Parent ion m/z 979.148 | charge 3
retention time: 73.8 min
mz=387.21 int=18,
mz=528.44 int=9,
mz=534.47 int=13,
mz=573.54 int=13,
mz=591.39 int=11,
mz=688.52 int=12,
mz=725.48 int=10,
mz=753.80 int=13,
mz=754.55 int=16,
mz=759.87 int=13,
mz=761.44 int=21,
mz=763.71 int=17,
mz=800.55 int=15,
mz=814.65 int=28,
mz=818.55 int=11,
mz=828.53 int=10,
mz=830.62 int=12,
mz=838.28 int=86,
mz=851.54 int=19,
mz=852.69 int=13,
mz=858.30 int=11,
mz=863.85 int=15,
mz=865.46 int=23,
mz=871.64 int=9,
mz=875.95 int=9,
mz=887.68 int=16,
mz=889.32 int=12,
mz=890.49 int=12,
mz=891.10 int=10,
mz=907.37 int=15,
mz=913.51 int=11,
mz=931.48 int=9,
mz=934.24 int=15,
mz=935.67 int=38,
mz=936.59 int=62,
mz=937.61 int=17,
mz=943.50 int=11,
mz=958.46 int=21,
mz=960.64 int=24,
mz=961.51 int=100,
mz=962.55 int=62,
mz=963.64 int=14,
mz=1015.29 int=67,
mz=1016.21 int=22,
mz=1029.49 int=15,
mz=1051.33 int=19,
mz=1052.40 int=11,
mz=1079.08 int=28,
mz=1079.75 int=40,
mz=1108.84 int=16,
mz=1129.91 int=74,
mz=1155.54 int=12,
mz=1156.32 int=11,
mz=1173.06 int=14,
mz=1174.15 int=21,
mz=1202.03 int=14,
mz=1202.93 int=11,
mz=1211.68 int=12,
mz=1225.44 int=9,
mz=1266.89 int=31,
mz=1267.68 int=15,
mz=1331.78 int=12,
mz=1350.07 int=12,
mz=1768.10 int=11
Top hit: EFQEGSTGASAPVPALERPLGPGAYYDR
Confidence: 0.90
Could also be: -
Modified residues: none
Chemical formula: C130H195N35O43
Monoisotopic mass: 2934.4148 Da
Bonds covered: 8 of 27
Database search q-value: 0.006
Observed mass: 2934.422 Da
Assigned peaks:
838.28  y15^2
1129.91  y22^2
1015.29  y19^2
935.67  y17^2
1079.08  y21^2
387.21  b3-H2O
887.68  y16^2
907.37  b9
1202.03  y24^2
1173.06  y23^2
753.80  y13^2 or y22^3
889.32  b9-H2O
591.39  b5

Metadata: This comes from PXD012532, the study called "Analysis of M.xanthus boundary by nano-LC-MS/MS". Source species: Myxococcus xanthus DK 1622. Sample details: strain: DK1622; material: colony cells from interaction zone; medium: CTT agar (1.5%); pairing: wild type with wild type (non-boundary); genotype: wild type. The digest was prepared with trypsin. Instrument: LTQ Orbitrap Velos; fragmentation: CID. Fragments were measured at unit resolution, so match them within 0.5 m/z.